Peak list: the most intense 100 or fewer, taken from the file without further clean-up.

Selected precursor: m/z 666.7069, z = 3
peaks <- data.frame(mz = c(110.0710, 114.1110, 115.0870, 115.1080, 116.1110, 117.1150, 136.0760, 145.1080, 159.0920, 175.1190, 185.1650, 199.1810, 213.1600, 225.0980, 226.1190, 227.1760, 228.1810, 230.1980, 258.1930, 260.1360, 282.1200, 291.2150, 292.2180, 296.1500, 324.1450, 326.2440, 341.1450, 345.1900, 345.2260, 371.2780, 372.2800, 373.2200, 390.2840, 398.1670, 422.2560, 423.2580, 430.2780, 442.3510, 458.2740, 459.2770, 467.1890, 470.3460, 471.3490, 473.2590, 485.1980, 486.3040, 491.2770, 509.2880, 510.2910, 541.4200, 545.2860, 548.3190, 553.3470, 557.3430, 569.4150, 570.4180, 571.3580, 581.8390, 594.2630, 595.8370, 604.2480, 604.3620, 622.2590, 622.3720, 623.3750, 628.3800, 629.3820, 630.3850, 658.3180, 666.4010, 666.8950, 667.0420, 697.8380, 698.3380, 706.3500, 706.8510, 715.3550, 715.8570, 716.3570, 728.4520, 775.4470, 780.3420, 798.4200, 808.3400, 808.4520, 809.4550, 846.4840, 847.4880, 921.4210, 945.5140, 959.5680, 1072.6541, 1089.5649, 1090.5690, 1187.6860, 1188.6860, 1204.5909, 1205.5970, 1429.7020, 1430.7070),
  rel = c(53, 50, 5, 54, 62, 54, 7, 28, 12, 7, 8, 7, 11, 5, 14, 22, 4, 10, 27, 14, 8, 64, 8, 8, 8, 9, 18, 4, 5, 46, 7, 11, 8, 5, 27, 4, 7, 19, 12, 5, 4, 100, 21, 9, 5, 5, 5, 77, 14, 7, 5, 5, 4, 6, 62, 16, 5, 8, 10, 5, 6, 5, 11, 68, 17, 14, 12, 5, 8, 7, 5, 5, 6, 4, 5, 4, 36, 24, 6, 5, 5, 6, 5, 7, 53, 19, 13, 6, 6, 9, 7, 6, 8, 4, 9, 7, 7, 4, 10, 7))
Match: [iTRAQ4plex]-LLVVPQDGSHWLSMK[iTRAQ4plex] (very strong)
PTMs: an iTRAQ 4-plex tag on the N-terminus and an iTRAQ 4-plex tag on K15; Matched intensity: 79%; Cleavages seen: 12 of 14; Order not shown by the fragments: P5-Q6, G8-S9
Peak assignments:
291.2150 → y1
422.2560 → y2
509.2880 → y3
622.3720 → y4
808.4520 → y5
945.5140 → y6
473.2590 → y6^2+
1089.5649 → y8
545.2860 → y8^2+
1204.5909 → y9
1429.7020 → y11
715.3550 → y11^2+
258.1930 → b1
371.2780 → b2
470.3460 → b3
569.4150 → b4
595.8370 → b10^2+
491.2770 → y3-H2O
604.3620 → y4-H2O
658.3180 → y10-NH3^2+
706.3500 → y11-H2O^2+
230.1980 → a1
442.3510 → a3
541.4200 → a4
185.1650 → internal LV-CO
213.1600 → internal LV
225.0980 → internal SH
226.1190 → internal PQ
282.1200 → internal GSH
296.1500 → internal HW-CO
324.1450 → internal HW
341.1450 → internal PQD
398.1670 → internal PQDG
485.1980 → internal PQDGS
622.2590 → internal PQDGSH
110.0710 → imm H
159.0920 → imm W
145.1080 → tag ion
114.1110 → reporter
115.1080 → reporter
116.1110 → reporter
117.1150 → reporter
292.2180 → y1 isotope
372.2800 → b2 isotope
423.2580 → y2 isotope
471.3490 → b3 isotope
510.2910 → y3 isotope
570.4180 → b4 isotope
623.3750 → y4 isotope
706.8510 → y11-H2O^2+ isotope
715.8570 → y11^2+ isotope
716.3570 → y11^2+ 2nd isotope
809.4550 → y5 isotope
1090.5690 → y8 isotope
1205.5970 → y9 isotope
1430.7070 → y11 isotope

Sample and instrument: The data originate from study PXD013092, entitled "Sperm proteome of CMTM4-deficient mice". organism=Mus musculus. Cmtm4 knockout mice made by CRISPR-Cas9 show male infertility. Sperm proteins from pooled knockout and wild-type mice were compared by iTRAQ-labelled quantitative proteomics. Sample conditions: material: sperm; itraq mix: Cmtm4 knockout and wild type. Cleaved with trypsin. Tandem mass spectra were obtained on Q Exactive.